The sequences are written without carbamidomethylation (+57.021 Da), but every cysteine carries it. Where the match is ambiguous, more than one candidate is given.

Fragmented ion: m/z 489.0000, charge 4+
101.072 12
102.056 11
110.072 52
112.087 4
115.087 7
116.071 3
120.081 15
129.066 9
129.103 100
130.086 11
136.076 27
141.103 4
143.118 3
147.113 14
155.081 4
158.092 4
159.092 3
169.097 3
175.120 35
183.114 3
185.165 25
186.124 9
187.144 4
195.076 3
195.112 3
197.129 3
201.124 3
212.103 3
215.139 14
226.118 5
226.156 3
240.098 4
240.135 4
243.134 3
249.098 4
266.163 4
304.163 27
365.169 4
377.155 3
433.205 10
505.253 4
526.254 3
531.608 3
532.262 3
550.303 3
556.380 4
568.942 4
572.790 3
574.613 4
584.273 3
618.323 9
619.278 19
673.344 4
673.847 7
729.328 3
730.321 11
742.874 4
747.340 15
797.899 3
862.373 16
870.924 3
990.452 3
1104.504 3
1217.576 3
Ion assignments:
y1 +R	175.120
y2 +E	304.163
y3 +E	433.205
y4 +W	619.278
y5 +Q	747.340
y6 +D	862.373
y7 +K	990.452
y8 +N	1104.504
y9 +L	1217.576
y10^2 +K	673.344
y13^2 +EQ[Deamidated]H	870.924
y1-17	158.092
y5-18	729.328
y5-17	730.321
y5-18^2	365.169
y12-17^2	797.899
a2	185.165
LE-28 internal	215.139
LE internal	243.134
HK internal	266.163
immonium Q	101.072
immonium E	102.056
immonium H	110.072
immonium R-17	112.087
immonium W	159.092
Top candidate: VLEQ[Deamidated]HKLNKDQWEER (very likely)
PTMs: deamidation on Q4
Chemical formula: C85H133N25O28
Calculated mass: 1951.9752 Da
Share of listed intensity explained: 49%
Taxon: Homo sapiens
Neutral mass: 1951.971 Da

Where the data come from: The material is from Homo sapiens. The sample: material: primary fibroblasts; treatment: untreated control; extract: nuclear protein fraction; method: LC-MS/MS Q Exactive, data-dependent, label-free. Protein cleavage by trypsin. Note that fragmentation was by HCD.